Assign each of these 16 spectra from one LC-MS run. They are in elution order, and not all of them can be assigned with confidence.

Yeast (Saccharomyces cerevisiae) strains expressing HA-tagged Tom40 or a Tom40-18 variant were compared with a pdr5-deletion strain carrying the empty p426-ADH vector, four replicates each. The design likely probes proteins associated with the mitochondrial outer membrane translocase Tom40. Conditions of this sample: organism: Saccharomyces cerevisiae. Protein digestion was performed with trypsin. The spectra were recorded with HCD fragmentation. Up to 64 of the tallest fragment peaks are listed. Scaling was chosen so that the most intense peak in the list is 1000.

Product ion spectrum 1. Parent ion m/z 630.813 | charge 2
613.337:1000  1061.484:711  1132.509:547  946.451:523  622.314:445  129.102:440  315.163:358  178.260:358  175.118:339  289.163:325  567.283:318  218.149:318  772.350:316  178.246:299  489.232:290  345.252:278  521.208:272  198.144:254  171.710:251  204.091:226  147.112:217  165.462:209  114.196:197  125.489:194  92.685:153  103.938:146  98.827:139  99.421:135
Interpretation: KAN(deam)TEINAENR
Confidence: high
Observed mass: 1259.611 Da
Assigned peaks:
613.337:1000 [?]  1061.484:711 [y9]  1132.509:547 [y10]  946.451:523 [y8]  622.314:445 [?]  129.102:440 [?]  315.163:358 [b3]  178.260:358 [?]  175.118:339 [y1]  289.163:325 [y2]  567.283:318 [?]  218.149:318 [?]  772.350:316 [?]  178.246:299 [?]  489.232:290 [y4]  345.252:278 [?]  521.208:272 [?]  198.144:254 [?]  171.710:251 [?]  204.091:226 [?]  147.112:217 [?]  165.462:209 [?]  114.196:197 [?]  125.489:194 [?]  92.685:153 [?]  103.938:146 [?]  98.827:139 [?]  99.421:135 [?]

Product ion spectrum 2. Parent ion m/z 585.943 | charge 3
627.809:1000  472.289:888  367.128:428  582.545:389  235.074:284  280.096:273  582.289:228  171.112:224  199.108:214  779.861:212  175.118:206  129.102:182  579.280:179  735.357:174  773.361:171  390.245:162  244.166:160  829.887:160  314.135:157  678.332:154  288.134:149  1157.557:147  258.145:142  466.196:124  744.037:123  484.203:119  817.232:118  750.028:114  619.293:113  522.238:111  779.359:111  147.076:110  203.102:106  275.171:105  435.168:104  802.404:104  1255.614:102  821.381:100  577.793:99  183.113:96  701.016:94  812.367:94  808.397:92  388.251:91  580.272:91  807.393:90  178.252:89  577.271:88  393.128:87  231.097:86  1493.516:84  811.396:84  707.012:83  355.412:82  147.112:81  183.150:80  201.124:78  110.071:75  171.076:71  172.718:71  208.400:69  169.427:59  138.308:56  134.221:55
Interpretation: PTDSTPPSTHTEDSKR
Confidence: high
Observed mass: 1754.807 Da
Assigned peaks:
627.809:1000 [y11²⁺]  472.289:888 [?]  367.128:428 [?]  582.545:389 [?]  235.074:284 [?]  280.096:273 [?]  582.289:228 [?]  171.112:224 [a2]  199.108:214 [b2]  779.861:212 [?]  175.118:206 [y1]  129.102:182 [?]  579.280:179 [y10²⁺]  735.357:174 [y6]  773.361:171 [?]  390.245:162 [y3]  244.166:160 [?]  829.887:160 [y15²⁺]  314.135:157 [b3]  678.332:154 [y12²⁺]  288.134:149 [?]  1157.557:147 [y10]  258.145:142 [?]  466.196:124 [?]  744.037:123 [?]  484.203:119 [b5-H2O]  817.232:118 [?]  750.028:114 [?]  619.293:113 [y11-NH3²⁺]  522.238:111 [y9-NH3²⁺]  779.359:111 [y14²⁺]  147.076:110 [?]  203.102:106 [?]  275.171:105 [?]  435.168:104 [?]  802.404:104 [?]  1255.614:102 [?]  821.381:100 [y15-NH3²⁺]  577.793:99 [?]  183.113:96 [?]  701.016:94 [?]  812.367:94 [?]  808.397:92 [?]  388.251:91 [?]  580.272:91 [p-NH3³⁺]  807.393:90 [?]  178.252:89 [?]  577.271:88 [?]  393.128:87 [?]  231.097:86 [?]  1493.516:84 [?]  811.396:84 [?]  707.012:83 [?]  355.412:82 [?]  147.112:81 [?]  183.150:80 [?]  201.124:78 [?]  110.071:75 [Imm-H]  171.076:71 [?]  172.718:71 [?]  208.400:69 [?]  169.427:59 [?]  138.308:56 [?]  134.221:55 [?]

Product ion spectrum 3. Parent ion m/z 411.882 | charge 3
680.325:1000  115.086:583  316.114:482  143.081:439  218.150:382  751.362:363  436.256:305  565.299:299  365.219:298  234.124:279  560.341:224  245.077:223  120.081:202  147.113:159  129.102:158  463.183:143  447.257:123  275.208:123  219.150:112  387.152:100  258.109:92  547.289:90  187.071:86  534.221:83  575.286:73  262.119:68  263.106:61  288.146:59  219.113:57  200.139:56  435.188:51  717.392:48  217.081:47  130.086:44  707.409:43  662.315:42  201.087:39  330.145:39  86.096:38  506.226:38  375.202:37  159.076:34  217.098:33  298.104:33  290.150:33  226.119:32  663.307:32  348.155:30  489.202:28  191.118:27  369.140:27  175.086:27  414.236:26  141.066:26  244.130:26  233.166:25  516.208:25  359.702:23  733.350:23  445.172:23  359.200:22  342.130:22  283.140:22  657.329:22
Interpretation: unidentified
Observed mass: 1232.624 Da

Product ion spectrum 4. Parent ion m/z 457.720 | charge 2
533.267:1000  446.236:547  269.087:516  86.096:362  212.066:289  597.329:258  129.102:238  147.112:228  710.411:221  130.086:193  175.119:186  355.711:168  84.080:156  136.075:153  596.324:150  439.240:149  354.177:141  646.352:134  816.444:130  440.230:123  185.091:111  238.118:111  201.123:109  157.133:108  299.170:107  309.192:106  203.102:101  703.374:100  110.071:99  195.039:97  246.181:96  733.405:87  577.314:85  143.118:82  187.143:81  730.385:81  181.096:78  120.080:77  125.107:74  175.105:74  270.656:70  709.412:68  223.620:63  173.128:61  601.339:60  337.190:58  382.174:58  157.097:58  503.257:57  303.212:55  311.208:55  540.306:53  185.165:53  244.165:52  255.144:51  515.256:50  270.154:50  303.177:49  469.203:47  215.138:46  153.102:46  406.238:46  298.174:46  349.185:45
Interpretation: N(-nh3)NGISPSSR
Confidence: very low
Other contenders: NN(-nh3)GISPSSR [very low]
Observed mass: 913.425 Da
Assigned peaks (best match):
533.267:1000 [y5]  446.236:547 [y4]  269.087:516 [b3]  86.096:362 [Imm-L/I]  212.066:289 [b2]  597.329:258 [?]  129.102:238 [?]  147.112:228 [?]  710.411:221 [?]  130.086:193 [?]  175.119:186 [y1]  355.711:168 [?]  84.080:156 [?]  136.075:153 [?]  596.324:150 [?]  439.240:149 [?]  354.177:141 [a4]  646.352:134 [y6]  816.444:130 [?]  440.230:123 [?]  185.091:111 [int. SP]  238.118:111 [?]  201.123:109 [int. IS]  157.133:108 [?]  299.170:107 [?]  309.192:106 [?]  203.102:101 [?]  703.374:100 [y7]  110.071:99 [?]  195.039:97 [b2-NH3]  246.181:96 [?]  733.405:87 [?]  577.314:85 [?]  143.118:82 [?]  187.143:81 [?]  730.385:81 [?]  181.096:78 [?]  120.080:77 [?]  125.107:74 [?]  175.105:74 [?]  270.656:70 [?]  709.412:68 [?]  223.620:63 [y4²⁺]  173.128:61 [int. IS-CO]  601.339:60 [?]  337.190:58 [?]  382.174:58 [b4]  157.097:58 [int. SP-CO]  503.257:57 [?]  303.212:55 [?]  311.208:55 [?]  540.306:53 [?]  185.165:53 [?]  244.165:52 [?]  255.144:51 [?]  515.256:50 [y5-H2O]  270.154:50 [?]  303.177:49 [?]  469.203:47 [b5]  215.138:46 [?]  153.102:46 [?]  406.238:46 [?]  298.174:46 [int. ISP]  349.185:45 [y3]

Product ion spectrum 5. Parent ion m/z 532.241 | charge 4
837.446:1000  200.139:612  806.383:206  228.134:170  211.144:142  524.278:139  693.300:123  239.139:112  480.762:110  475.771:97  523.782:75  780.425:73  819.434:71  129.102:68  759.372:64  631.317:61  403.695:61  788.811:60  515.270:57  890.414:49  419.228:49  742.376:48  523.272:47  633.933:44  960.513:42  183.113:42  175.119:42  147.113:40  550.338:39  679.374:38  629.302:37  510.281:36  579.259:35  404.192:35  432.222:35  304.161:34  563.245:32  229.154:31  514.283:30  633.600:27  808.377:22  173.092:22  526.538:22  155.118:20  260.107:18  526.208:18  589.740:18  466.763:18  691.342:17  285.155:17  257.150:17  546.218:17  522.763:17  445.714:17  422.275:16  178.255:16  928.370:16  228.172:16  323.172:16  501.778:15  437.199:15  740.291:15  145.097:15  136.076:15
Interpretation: VKPPQPGDESYEQDHDER
Confidence: fairly high
Observed mass: 2124.935 Da
Assigned peaks:
837.446:1000 [?]  200.139:612 [?]  806.383:206 [?]  228.134:170 [?]  211.144:142 [b2-NH3]  524.278:139 [?]  693.300:123 [?]  239.139:112 [?]  480.762:110 [?]  475.771:97 [?]  523.782:75 [?]  780.425:73 [?]  819.434:71 [b8]  129.102:68 [?]  759.372:64 [?]  631.317:61 [?]  403.695:61 [?]  788.811:60 [y13²⁺]  515.270:57 [?]  890.414:49 [?]  419.228:49 [?]  742.376:48 [?]  523.272:47 [?]  633.933:44 [y16³⁺+i]  960.513:42 [?]  183.113:42 [?]  175.119:42 [y1]  147.113:40 [?]  550.338:39 [b5]  679.374:38 [?]  629.302:37 [?]  510.281:36 [?]  579.259:35 [?]  404.192:35 [?]  432.222:35 [?]  304.161:34 [y2]  563.245:32 [?]  229.154:31 [?]  514.283:30 [?]  633.600:27 [y16³⁺]  808.377:22 [?]  173.092:22 [?]  526.538:22 [y13³⁺+i]  155.118:20 [?]  260.107:18 [?]  526.208:18 [y13³⁺]  589.740:18 [y9²⁺]  466.763:18 [?]  691.342:17 [?]  285.155:17 [?]  257.150:17 [?]  546.218:17 [y8²⁺]  522.763:17 [?]  445.714:17 [?]  422.275:16 [b4]  178.255:16 [?]  928.370:16 [y7]  228.172:16 [b2]  323.172:16 [?]  501.778:15 [?]  437.199:15 [?]  740.291:15 [y12²⁺]  145.097:15 [?]  136.076:15 [Imm-Y]

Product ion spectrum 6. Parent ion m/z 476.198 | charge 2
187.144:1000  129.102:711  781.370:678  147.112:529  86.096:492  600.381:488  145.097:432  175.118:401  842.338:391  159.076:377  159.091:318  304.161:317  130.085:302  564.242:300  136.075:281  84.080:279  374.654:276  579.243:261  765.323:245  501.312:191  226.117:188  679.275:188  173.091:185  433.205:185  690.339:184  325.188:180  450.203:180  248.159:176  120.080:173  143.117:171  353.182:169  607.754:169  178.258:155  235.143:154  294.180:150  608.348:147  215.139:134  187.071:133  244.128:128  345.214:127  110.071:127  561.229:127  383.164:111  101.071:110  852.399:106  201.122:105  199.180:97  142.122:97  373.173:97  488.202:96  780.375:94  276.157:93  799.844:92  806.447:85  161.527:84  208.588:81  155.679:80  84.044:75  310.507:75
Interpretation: DAWEC[+71.0371]EK
Confidence: fairly high
Observed mass: 950.381 Da
Assigned peaks:
187.144:1000 [?]  129.102:711 [y1-H2O]  781.370:678 [?]  147.112:529 [y1]  86.096:492 [?]  600.381:488 [?]  145.097:432 [?]  175.118:401 [?]  842.338:391 [?]  159.076:377 [a2]  159.091:318 [Imm-W]  304.161:317 [?]  130.085:302 [y1-NH3]  564.242:300 [?]  136.075:281 [?]  84.080:279 [Imm-K-NH3]  374.654:276 [y5-NH3²⁺]  579.243:261 [y4]  765.323:245 [y5]  501.312:191 [?]  226.117:188 [?]  679.275:188 [?]  173.091:185 [?]  433.205:185 [?]  690.339:184 [?]  325.188:180 [?]  450.203:180 [y3]  248.159:176 [?]  120.080:173 [?]  143.117:171 [?]  353.182:169 [?]  607.754:169 [?]  178.258:155 [?]  235.143:154 [?]  294.180:150 [?]  608.348:147 [?]  215.139:134 [?]  187.071:133 [b2]  244.128:128 [?]  345.214:127 [?]  110.071:127 [?]  561.229:127 [y4-H2O]  383.164:111 [y5²⁺]  101.071:110 [?]  852.399:106 [?]  201.122:105 [?]  199.180:97 [?]  142.122:97 [?]  373.173:97 [?]  488.202:96 [?]  780.375:94 [?]  276.157:93 [y2]  799.844:92 [?]  806.447:85 [?]  161.527:84 [?]  208.588:81 [?]  155.679:80 [?]  84.044:75 [Imm-E-H2O]  310.507:75 [?]

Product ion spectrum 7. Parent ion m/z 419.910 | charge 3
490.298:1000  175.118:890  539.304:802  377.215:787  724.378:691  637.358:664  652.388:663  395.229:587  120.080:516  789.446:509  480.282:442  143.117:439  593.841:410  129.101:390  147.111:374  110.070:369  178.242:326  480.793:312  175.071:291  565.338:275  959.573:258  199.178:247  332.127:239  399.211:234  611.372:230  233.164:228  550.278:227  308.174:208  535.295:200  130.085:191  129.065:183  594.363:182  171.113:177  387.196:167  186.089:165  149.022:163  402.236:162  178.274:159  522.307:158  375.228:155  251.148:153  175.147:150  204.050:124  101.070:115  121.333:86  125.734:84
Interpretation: AGGIGLHIHNIR
Confidence: high
Observed mass: 1256.708 Da
Assigned peaks:
490.298:1000 [?]  175.118:890 [y1]  539.304:802 [y4]  377.215:787 [?]  724.378:691 [?]  637.358:664 [?]  652.388:663 [y5]  395.229:587 [y6²⁺]  120.080:516 [?]  789.446:509 [y6]  480.282:442 [y8²⁺]  143.117:439 [?]  593.841:410 [y11²⁺]  129.101:390 [?]  147.111:374 [?]  110.070:369 [Imm-H]  178.242:326 [?]  480.793:312 [?]  175.071:291 [?]  565.338:275 [y10²⁺]  959.573:258 [?]  199.178:247 [?]  332.127:239 [?]  399.211:234 [?]  611.372:230 [?]  233.164:228 [?]  550.278:227 [?]  308.174:208 [int. GLH]  535.295:200 [?]  130.085:191 [?]  129.065:183 [b2]  594.363:182 [?]  171.113:177 [?]  387.196:167 [?]  186.089:165 [b3]  149.022:163 [?]  402.236:162 [?]  178.274:159 [?]  522.307:158 [?]  375.228:155 [?]  251.148:153 [?]  175.147:150 [?]  204.050:124 [?]  101.070:115 [a2]  121.333:86 [?]  125.734:84 [?]

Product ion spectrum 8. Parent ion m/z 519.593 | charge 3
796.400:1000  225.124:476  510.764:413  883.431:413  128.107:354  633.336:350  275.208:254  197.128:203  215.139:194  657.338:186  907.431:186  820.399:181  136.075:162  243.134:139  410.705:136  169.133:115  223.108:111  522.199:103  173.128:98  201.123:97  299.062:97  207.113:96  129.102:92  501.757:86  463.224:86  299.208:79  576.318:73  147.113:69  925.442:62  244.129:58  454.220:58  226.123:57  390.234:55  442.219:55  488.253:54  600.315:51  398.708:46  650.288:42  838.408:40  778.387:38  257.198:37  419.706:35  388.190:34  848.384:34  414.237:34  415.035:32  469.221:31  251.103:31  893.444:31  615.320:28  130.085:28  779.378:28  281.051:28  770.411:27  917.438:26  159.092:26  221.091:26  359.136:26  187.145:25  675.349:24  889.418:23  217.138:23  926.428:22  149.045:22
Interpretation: no confident match
Observed mass: 1555.757 Da

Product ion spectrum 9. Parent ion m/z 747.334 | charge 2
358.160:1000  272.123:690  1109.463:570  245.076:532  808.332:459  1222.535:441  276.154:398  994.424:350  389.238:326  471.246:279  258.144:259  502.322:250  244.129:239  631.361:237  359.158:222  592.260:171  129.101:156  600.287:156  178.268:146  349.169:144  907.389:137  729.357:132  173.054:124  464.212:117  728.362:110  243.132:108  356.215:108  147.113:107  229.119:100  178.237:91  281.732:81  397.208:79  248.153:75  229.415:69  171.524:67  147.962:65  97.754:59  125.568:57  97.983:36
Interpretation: DGVLDSVTDQDSKD
Confidence: high
Observed mass: 1492.653 Da
Assigned peaks:
358.160:1000 [?]  272.123:690 [b3]  1109.463:570 [y10]  245.076:532 [?]  808.332:459 [y7]  1222.535:441 [y11]  276.154:398 [?]  994.424:350 [y9]  389.238:326 [?]  471.246:279 [?]  258.144:259 [?]  502.322:250 [?]  244.129:239 [a3]  631.361:237 [?]  359.158:222 [?]  592.260:171 [y5]  129.101:156 [?]  600.287:156 [?]  178.268:146 [?]  349.169:144 [y3]  907.389:137 [y8]  729.357:132 [?]  173.054:124 [b2]  464.212:117 [?]  728.362:110 [?]  243.132:108 [?]  356.215:108 [?]  147.113:107 [?]  229.119:100 [?]  178.237:91 [?]  281.732:81 [?]  397.208:79 [?]  248.153:75 [?]  229.415:69 [?]  171.524:67 [?]  147.962:65 [?]  97.754:59 [?]  125.568:57 [?]  97.983:36 [?]

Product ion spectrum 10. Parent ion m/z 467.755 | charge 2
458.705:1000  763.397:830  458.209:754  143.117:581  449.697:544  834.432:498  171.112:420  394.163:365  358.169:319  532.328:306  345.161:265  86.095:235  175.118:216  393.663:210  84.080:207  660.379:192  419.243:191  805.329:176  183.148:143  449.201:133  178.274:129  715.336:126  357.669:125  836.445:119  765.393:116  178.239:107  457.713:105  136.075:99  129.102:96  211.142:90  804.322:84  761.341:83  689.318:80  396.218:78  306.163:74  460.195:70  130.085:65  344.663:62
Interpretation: AVC[+71.0371]LLGMR selected as M+1
Confidence: very low
Observed mass: 933.495 Da (M+1 peak)
Assigned peaks:
458.705:1000 [?]  763.397:830 [y6]  458.209:754 [?]  143.117:581 [a2]  449.697:544 [?]  834.432:498 [?]  171.112:420 [b2]  394.163:365 [?]  358.169:319 [?]  532.328:306 [?]  345.161:265 [b3]  86.095:235 [Imm-L/I]  175.118:216 [y1]  393.663:210 [?]  84.080:207 [?]  660.379:192 [?]  419.243:191 [?]  805.329:176 [?]  183.148:143 [?]  449.201:133 [?]  178.274:129 [?]  715.336:126 [?]  357.669:125 [?]  836.445:119 [?]  765.393:116 [?]  178.239:107 [?]  457.713:105 [?]  136.075:99 [?]  129.102:96 [?]  211.142:90 [?]  804.322:84 [?]  761.341:83 [?]  689.318:80 [?]  396.218:78 [?]  306.163:74 [y2]  460.195:70 [?]  130.085:65 [?]  344.663:62 [?]

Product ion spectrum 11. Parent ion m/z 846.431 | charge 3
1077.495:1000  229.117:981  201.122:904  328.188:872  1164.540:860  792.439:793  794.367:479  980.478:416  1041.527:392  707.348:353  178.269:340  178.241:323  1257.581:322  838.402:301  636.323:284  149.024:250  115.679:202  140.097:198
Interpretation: DIVM[+15.9949]TQAPLSVSVTPGESASISC[+71.0371]R selected as M+2
Confidence: fairly high
Observed mass: 2536.271 Da (M+2 peak)
Assigned peaks:
1077.495:1000 [y10]  229.117:981 [b2]  201.122:904 [a2]  328.188:872 [b3]  1164.540:860 [?]  792.439:793 [?]  794.367:479 [y7]  980.478:416 [y19²⁺]  1041.527:392 [?]  707.348:353 [y6]  178.269:340 [?]  178.241:323 [?]  1257.581:322 [?]  838.402:301 [?]  636.323:284 [y5]  149.024:250 [?]  115.679:202 [?]  140.097:198 [?]

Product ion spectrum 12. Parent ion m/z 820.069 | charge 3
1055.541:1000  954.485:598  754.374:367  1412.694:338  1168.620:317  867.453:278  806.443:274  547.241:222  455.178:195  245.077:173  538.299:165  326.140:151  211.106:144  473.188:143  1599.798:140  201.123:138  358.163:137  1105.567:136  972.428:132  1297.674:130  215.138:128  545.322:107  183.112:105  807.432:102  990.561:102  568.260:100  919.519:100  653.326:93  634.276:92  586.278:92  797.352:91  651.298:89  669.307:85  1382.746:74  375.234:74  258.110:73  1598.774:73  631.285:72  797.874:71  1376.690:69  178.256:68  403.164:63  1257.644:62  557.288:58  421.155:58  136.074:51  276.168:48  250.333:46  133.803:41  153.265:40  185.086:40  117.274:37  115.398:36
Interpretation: EDLDNHLIQISDKLVDMESDK selected as M+1
Confidence: very low
Other contenders: NLDLGSTVRGYESDKDTFPQSK selected as M+1 [very low]
Observed mass: 2457.185 Da (M+1 peak)
Assigned peaks (best match):
1055.541:1000 [?]  954.485:598 [?]  754.374:367 [y13²⁺]  1412.694:338 [?]  1168.620:317 [?]  867.453:278 [b15²⁺]  806.443:274 [?]  547.241:222 [?]  455.178:195 [b4-H2O]  245.077:173 [b2]  538.299:165 [?]  326.140:151 [?]  211.106:144 [?]  473.188:143 [b4]  1599.798:140 [?]  201.123:138 [?]  358.163:137 [b3]  1105.567:136 [?]  972.428:132 [?]  1297.674:130 [?]  215.138:128 [?]  545.322:107 [?]  183.112:105 [?]  807.432:102 [?]  990.561:102 [?]  568.260:100 [?]  919.519:100 [?]  653.326:93 [?]  634.276:92 [?]  586.278:92 [?]  797.352:91 [?]  651.298:89 [?]  669.307:85 [?]  1382.746:74 [?]  375.234:74 [?]  258.110:73 [?]  1598.774:73 [?]  631.285:72 [?]  797.874:71 [?]  1376.690:69 [?]  178.256:68 [?]  403.164:63 [?]  1257.644:62 [?]  557.288:58 [?]  421.155:58 [?]  136.074:51 [?]  276.168:48 [?]  250.333:46 [?]  133.803:41 [?]  153.265:40 [?]  185.086:40 [?]  117.274:37 [?]  115.398:36 [?]

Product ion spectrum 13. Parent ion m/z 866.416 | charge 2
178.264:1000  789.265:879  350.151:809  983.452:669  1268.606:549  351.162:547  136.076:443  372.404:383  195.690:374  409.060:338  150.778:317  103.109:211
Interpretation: YWLWVSTTETSTEK selected as M+1
Confidence: low
Observed mass: 1730.817 Da (M+1 peak)
Assigned peaks:
178.264:1000 [?]  789.265:879 [?]  350.151:809 [b2]  983.452:669 [y9]  1268.606:549 [y11]  351.162:547 [?]  136.076:443 [Imm-Y]  372.404:383 [?]  195.690:374 [?]  409.060:338 [?]  150.778:317 [?]  103.109:211 [?]

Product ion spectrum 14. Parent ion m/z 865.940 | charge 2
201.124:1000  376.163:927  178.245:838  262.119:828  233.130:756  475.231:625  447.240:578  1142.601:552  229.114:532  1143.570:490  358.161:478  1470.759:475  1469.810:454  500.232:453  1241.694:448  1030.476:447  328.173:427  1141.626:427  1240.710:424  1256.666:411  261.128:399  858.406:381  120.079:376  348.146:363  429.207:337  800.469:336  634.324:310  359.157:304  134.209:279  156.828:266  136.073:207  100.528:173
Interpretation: FNNVLLTADKFASAGY
Confidence: fairly high
Observed mass: 1729.865 Da
Assigned peaks:
201.124:1000 [?]  376.163:927 [b3]  178.245:838 [?]  262.119:828 [b2]  233.130:756 [?]  475.231:625 [b4]  447.240:578 [?]  1142.601:552 [?]  229.114:532 [?]  1143.570:490 [y11]  358.161:478 [?]  1470.759:475 [?]  1469.810:454 [?]  500.232:453 [?]  1241.694:448 [?]  1030.476:447 [y10]  328.173:427 [?]  1141.626:427 [?]  1240.710:424 [?]  1256.666:411 [y12]  261.128:399 [?]  858.406:381 [y8]  120.079:376 [Imm-F]  348.146:363 [?]  429.207:337 [?]  800.469:336 [?]  634.324:310 [?]  359.157:304 [?]  134.209:279 [?]  156.828:266 [?]  136.073:207 [Imm-Y]  100.528:173 [?]

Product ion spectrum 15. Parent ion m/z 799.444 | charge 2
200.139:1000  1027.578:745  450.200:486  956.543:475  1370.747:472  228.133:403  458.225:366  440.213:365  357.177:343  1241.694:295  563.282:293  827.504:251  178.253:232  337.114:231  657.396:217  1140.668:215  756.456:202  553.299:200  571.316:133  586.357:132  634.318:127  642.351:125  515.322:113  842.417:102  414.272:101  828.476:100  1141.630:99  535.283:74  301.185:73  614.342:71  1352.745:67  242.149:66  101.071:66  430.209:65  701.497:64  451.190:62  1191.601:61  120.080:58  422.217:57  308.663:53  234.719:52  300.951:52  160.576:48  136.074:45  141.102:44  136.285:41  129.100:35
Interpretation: LQN(deam)TITEGPKAVPTK
Confidence: low
Observed mass: 1596.873 Da
Assigned peaks:
200.139:1000 [?]  1027.578:745 [y10]  450.200:486 [?]  956.543:475 [?]  1370.747:472 [?]  228.133:403 [?]  458.225:366 [b4]  440.213:365 [b4-H2O]  357.177:343 [b3]  1241.694:295 [y12]  563.282:293 [?]  827.504:251 [?]  178.253:232 [?]  337.114:231 [?]  657.396:217 [?]  1140.668:215 [y11]  756.456:202 [?]  553.299:200 [b5-H2O]  571.316:133 [b5]  586.357:132 [?]  634.318:127 [?]  642.351:125 [?]  515.322:113 [y5]  842.417:102 [?]  414.272:101 [?]  828.476:100 [?]  1141.630:99 [?]  535.283:74 [?]  301.185:73 [?]  614.342:71 [?]  1352.745:67 [?]  242.149:66 [b2]  101.071:66 [Imm-Q]  430.209:65 [?]  701.497:64 [?]  451.190:62 [?]  1191.601:61 [?]  120.080:58 [?]  422.217:57 [?]  308.663:53 [?]  234.719:52 [?]  300.951:52 [?]  160.576:48 [?]  136.074:45 [?]  141.102:44 [?]  136.285:41 [?]  129.100:35 [?]

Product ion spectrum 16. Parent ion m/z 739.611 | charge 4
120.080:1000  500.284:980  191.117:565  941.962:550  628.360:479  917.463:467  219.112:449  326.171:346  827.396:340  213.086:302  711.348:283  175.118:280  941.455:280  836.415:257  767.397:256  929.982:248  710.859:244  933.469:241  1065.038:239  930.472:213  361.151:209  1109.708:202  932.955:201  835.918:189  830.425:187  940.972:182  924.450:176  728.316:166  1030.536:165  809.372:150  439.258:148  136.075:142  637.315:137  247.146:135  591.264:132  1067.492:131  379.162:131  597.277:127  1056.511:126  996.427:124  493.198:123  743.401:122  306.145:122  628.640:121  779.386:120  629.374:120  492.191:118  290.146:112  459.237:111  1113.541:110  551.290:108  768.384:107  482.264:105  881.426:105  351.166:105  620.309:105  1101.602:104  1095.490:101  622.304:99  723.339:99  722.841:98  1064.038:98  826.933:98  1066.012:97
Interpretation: FASAGYMVFVPDILFGDAISSDKPIDR + an aluminium ion in place of three protons (+23.958 Da) (site open)
Confidence: fairly high
Observed mass: 2954.415 Da
Assigned peaks:
120.080:1000 [Imm-F]  500.284:980 [y4]  191.117:565 [a2]  941.962:550 [y17²⁺]  628.360:479 [?]  917.463:467 [y8]  219.112:449 [b2]  326.171:346 [int. PID]  827.396:340 [?]  213.086:302 [?]  711.348:283 [?]  175.118:280 [y1]  941.455:280 [?]  836.415:257 [?]  767.397:256 [y14²⁺]  929.982:248 [?]  710.859:244 [y13²⁺]  933.469:241 [?]  1065.038:239 [y19²⁺]  930.472:213 [?]  361.151:209 [?]  1109.708:202 [?]  932.955:201 [y17-H2O²⁺]  835.918:189 [?]  830.425:187 [y7]  940.972:182 [?]  924.450:176 [?]  728.316:166 [b7]  1030.536:165 [y9]  809.372:150 [b8-H2O]  439.258:148 [?]  136.075:142 [Imm-Y]  637.315:137 [y12²⁺]  247.146:135 [int. VF]  591.264:132 [?]  1067.492:131 [?]  379.162:131 [int. SAGY]  597.277:127 [b6]  1056.511:126 [y19-NH3²⁺]  996.427:124 [?]  493.198:123 [?]  743.401:122 [y6]  306.145:122 [b3]  628.640:121 [?]  779.386:120 [?]  629.374:120 [?]  492.191:118 [?]  290.146:112 [y2]  459.237:111 [y8²⁺]  1113.541:110 [?]  551.290:108 [y10²⁺]  768.384:107 [?]  482.264:105 [y4-H2O]  881.426:105 [?]  351.166:105 [?]  620.309:105 [?]  1101.602:104 [y10]  1095.490:101 [?]  622.304:99 [?]  723.339:99 [?]  722.841:98 [?]  1064.038:98 [?]  826.933:98 [?]  1066.012:97 [?]